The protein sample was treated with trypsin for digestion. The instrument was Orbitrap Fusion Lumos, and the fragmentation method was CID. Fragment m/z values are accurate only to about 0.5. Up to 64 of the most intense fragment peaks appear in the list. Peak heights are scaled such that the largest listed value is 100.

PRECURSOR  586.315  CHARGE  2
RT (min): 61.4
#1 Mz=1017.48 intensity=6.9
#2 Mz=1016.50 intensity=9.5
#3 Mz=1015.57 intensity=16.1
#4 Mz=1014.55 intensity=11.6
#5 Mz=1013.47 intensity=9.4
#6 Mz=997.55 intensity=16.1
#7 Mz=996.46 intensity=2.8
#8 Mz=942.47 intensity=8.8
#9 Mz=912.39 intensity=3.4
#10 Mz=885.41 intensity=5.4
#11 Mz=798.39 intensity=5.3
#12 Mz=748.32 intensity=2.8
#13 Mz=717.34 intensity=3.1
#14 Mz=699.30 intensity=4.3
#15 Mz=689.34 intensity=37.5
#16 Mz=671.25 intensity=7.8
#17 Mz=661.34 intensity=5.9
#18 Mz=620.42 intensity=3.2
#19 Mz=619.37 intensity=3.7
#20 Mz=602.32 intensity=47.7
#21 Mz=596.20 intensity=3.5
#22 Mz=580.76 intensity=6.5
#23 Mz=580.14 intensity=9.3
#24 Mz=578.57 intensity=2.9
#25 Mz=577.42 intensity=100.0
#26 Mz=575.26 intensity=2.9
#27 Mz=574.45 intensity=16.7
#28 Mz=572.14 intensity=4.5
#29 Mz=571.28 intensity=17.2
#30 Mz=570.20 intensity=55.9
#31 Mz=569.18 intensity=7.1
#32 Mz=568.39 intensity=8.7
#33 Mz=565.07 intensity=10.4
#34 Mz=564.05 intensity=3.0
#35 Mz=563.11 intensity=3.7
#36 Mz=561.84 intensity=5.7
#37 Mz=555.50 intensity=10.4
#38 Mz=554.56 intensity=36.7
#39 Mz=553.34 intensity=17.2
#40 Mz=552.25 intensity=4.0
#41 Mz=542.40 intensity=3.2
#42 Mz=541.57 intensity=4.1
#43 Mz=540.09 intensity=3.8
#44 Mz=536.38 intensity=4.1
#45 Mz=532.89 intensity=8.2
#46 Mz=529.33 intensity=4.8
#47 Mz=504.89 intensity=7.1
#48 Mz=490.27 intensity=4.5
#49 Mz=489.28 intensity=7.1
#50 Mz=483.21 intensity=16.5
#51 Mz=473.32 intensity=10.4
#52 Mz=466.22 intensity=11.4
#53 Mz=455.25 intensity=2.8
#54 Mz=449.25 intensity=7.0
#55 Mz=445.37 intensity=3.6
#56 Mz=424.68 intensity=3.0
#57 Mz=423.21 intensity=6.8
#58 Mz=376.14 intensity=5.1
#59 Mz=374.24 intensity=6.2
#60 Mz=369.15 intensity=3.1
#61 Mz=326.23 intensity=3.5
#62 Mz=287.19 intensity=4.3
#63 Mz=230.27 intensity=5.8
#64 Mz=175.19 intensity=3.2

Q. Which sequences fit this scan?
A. [+229.1629]-GSVESPPNR (prob. 0.99)

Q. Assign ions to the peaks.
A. 175.19 (y1), 483.21 (y4), 570.20 (y5), 699.30 (y6), 798.39 (y7), 885.41 (y8), 287.19 (b1), 374.24 (b2), 473.32 (b3), 602.32 (b4), 689.34 (b5), 997.55 (b8), 369.15 (y3-NH3), 466.22 (y4-NH3), 552.25 (y5-H2O), 553.34 (y5-NH3), 455.25 (b3-H2O), 671.25 (b5-H2O), 445.37 (a3), 661.34 (a5), 577.42 (prec-H2O^2+), 571.28 (y5 isotope)

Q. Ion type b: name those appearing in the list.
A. b1, b2, b3, b4, b5 and b8.

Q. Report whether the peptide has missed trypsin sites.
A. Missed sites: 0.